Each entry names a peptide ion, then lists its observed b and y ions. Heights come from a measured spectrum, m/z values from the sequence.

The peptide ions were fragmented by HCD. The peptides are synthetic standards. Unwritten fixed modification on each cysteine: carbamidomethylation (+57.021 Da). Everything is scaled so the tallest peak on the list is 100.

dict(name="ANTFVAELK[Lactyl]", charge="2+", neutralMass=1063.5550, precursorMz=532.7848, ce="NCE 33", peaks=[(186.087, 59, "b2"), (219.134, 1, "y1"), (287.135, 20, "b3"), (389.721, 2, "y6^2"), (434.203, 2, "b4"), (440.245, 1, "y7^2"), (461.261, 20, "y3"), (497.266, 2, "y8^2"), (532.298, 88, "y4"), (631.366, 100, "y5"), (778.435, 59, "y6"), (879.482, 45, "y7"), (993.525, 3, "y8")])

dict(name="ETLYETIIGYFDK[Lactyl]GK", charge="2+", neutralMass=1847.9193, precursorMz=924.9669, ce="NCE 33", peaks=[(147.113, 7, "y1"), (204.134, 18, "y2"), (231.098, 33, "b2"), (344.182, 23, "b3"), (404.250, 45, "y3"), (507.245, 12, "b4"), (519.277, 31, "y4"), (636.288, 3, "b5"), (666.346, 37, "y5"), (737.335, 4, "b6"), (829.409, 19, "y6"), (850.419, 2, "b7"), (886.430, 100, "y7"), (999.515, 70, "y8"), (1112.599, 20, "y9"), (1213.646, 32, "y10"), (1342.689, 18, "y11"), (1505.752, 10, "y12")])

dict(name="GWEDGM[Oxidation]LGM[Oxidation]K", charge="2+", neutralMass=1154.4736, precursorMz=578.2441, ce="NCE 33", peaks=[(147.113, 31, "y1"), (244.108, 100, "b2"), (294.148, 7, "y2"), (351.170, 28, "y3"), (373.151, 7, "b3"), (464.254, 16, "y4"), (668.311, 20, "y6"), (783.338, 27, "y7"), (912.380, 48, "y8")])

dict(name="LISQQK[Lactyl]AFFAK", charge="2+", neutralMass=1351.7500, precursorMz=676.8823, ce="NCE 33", peaks=[(147.113, 17, "y1"), (218.150, 19, "y2"), (227.175, 89, "b2"), (314.207, 7, "b3"), (365.218, 21, "y3"), (442.266, 1, "b4"), (456.253, 2, "y7^2"), (512.287, 26, "y4"), (520.282, 1, "y8^2"), (563.798, 3, "y9^2"), (570.325, 1, "b5"), (583.324, 31, "y5"), (783.440, 30, "y6"), (911.499, 25, "y7"), (1039.557, 8, "y8"), (1126.589, 100, "y9"), (1239.673, 5, "y10")])

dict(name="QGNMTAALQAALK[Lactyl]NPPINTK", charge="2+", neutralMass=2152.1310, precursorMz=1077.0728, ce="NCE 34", peaks=[(147.113, 5, "y1"), (186.087, 7, "b2"), (248.160, 4, "y2"), (300.130, 16, "b3"), (362.203, 13, "y3"), (431.171, 2, "b4"), (475.287, 2, "y4"), (572.340, 15, "y5"), (669.393, 100, "y6"), (674.293, 2, "b7"), (783.436, 14, "y7"), (787.377, 2, "b8"), (983.552, 4, "y8"), (986.472, 2, "b10"), (1096.636, 3, "y9"), (1167.673, 4, "y10"), (1238.710, 4, "y11"), (1621.927, 2, "y15")])

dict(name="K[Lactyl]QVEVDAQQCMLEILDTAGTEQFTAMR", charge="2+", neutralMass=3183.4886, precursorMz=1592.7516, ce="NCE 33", peaks=[(175.119, 56, "y1"), (329.182, 100, "b2"), (428.250, 79, "b3"), (478.244, 40, "y4"), (557.293, 40, "b4"), (753.371, 28, "y6"), (1040.483, 40, "y9"), (1111.520, 35, "y10"), (1212.568, 61, "y11"), (1327.595, 70, "y12"), (1440.679, 78, "y13"), (1553.763, 39, "y14")])

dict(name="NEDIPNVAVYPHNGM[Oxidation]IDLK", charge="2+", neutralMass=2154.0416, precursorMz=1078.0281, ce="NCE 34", peaks=[(147.113, 13, "y1"), (244.093, 91, "b2"), (260.197, 12, "y2"), (359.120, 100, "b3"), (375.224, 7, "y3"), (472.204, 8, "b4"), (842.430, 9, "y15^2"), (943.467, 8, "y8"), (1040.519, 45, "y9"), (1203.583, 18, "y10"), (1373.688, 12, "y12"), (1683.852, 14, "y15")])

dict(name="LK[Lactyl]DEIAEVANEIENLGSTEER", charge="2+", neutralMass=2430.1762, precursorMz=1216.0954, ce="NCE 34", peaks=[(175.119, 34, "y1"), (304.162, 27, "y2"), (314.207, 52, "b2"), (429.234, 47, "b3"), (433.204, 13, "y3"), (534.252, 13, "y4"), (558.277, 53, "b4"), (621.284, 13, "y5"), (671.361, 9, "b5"), (678.305, 71, "y6"), (742.398, 10, "b6"), (791.389, 20, "y7"), (871.441, 10, "b7"), (905.432, 43, "y8"), (970.509, 4, "b8"), (1034.475, 48, "y9"), (1147.559, 42, "y10"), (1276.602, 18, "y11"), (1284.632, 3, "b11"), (1390.645, 50, "y12"), (1461.682, 100, "y13"), (1560.750, 41, "y14"), (1689.793, 26, "y15"), (1760.830, 46, "y16"), (1873.914, 6, "y17")])

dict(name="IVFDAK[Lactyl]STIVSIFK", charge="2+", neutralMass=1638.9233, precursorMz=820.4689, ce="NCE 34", peaks=[(147.113, 25, "y1"), (213.160, 100, "b2"), (294.181, 52, "y2"), (407.265, 14, "y3"), (475.255, 17, "b4"), (494.297, 55, "y4"), (593.366, 32, "y5"), (706.450, 19, "y6"), (807.497, 31, "y7"), (894.529, 100, "y8"), (1094.646, 39, "y9"), (1165.683, 28, "y10"), (1280.710, 31, "y11"), (1427.778, 43, "y12")])

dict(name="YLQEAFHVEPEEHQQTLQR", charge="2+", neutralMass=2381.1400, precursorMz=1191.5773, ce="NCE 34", peaks=[(175.119, 44, "y1"), (889.420, 46, "b7"), (889.434, 46, "y14^2"), (910.485, 33, "y7"), (1265.623, 100, "y10"), (1394.666, 43, "y11")])

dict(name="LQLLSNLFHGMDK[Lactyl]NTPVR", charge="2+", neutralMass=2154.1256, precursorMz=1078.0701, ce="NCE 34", peaks=[(175.119, 27, "y1"), (242.150, 92, "b2"), (355.234, 52, "b3"), (371.240, 13, "y3"), (468.318, 6, "b4"), (472.288, 8, "y4"), (613.801, 15, "y10^2"), (782.477, 5, "b7"), (786.447, 42, "y6"), (844.415, 8, "y14^2"), (900.957, 5, "y15^2"), (901.474, 21, "y7"), (957.499, 14, "y16^2"), (1032.514, 13, "y8"), (1089.536, 93, "y9"), (1226.595, 100, "y10"), (1369.693, 7, "b12"), (1373.663, 64, "y11"), (1486.747, 12, "y12"), (1600.790, 16, "y13"), (1687.822, 44, "y14"), (1800.906, 12, "y15")])

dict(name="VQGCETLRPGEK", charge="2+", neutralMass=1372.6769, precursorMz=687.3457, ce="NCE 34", peaks=[(147.113, 16, "y1"), (228.134, 33, "b2"), (276.155, 5, "y2"), (285.156, 12, "b3"), (430.230, 29, "y4"), (545.271, 4, "y9^2"), (573.782, 11, "y10^2"), (586.331, 14, "y5"), (637.812, 12, "y11^2"), (699.415, 10, "y6"), (800.462, 18, "y7"), (929.505, 17, "y8"), (944.462, 13, "b8"), (1089.536, 14, "y9"), (1146.557, 100, "y10"), (1227.579, 5, "b11"), (1274.616, 5, "y11")])

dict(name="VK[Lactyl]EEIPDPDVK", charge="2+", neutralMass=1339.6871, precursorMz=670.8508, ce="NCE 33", peaks=[(147.113, 47, "y1"), (246.181, 22, "y2"), (300.192, 40, "b2"), (429.234, 23, "b3"), (458.261, 100, "y4"), (558.277, 27, "b4"), (670.341, 67, "y6"), (912.467, 20, "y8"), (1041.510, 28, "y9")])